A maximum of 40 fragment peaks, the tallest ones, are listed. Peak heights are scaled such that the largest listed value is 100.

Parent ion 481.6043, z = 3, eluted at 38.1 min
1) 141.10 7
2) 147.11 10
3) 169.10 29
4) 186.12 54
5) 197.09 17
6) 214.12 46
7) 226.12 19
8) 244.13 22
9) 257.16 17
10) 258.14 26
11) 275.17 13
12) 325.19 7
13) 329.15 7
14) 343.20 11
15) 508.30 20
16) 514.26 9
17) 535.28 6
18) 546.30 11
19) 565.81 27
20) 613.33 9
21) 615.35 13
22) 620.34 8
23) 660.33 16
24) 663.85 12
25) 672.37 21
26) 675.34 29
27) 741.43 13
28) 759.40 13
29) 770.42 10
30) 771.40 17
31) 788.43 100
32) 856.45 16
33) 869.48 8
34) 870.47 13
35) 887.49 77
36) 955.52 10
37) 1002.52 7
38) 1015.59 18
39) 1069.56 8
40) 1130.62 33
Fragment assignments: y8 869.48, b5 788.43, b6 887.49, b5-H2O 770.42
Best hit: [+304.2071]-DPGDVVPVGQR (very weak, 35%); or [+304.2071]-YPVTGLFEGR (very weak, 10%)
Observed mass: 1441.791 Da

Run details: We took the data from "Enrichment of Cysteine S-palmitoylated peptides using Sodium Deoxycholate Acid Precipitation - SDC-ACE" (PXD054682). Species listed for the study: Acyrthosiphon pisum and Mus musculus. Recorded for this sample: material: tissue membrane protein fraction (pooled TMT mix of six tissues); tmt channels: kidney, heart, brain, liver, brown adipose tissue, white adipose tissue (2 replicates each), tissue mixture; extract: SDC-ACE enriched de-palmitoylated peptides; method: TMTpro labelling, high pH RP fractionation, Orbitrap Exploris 480, HCD; fraction: high pH fraction 05. Cleaved with trypsin. Fragmentation used: HCD.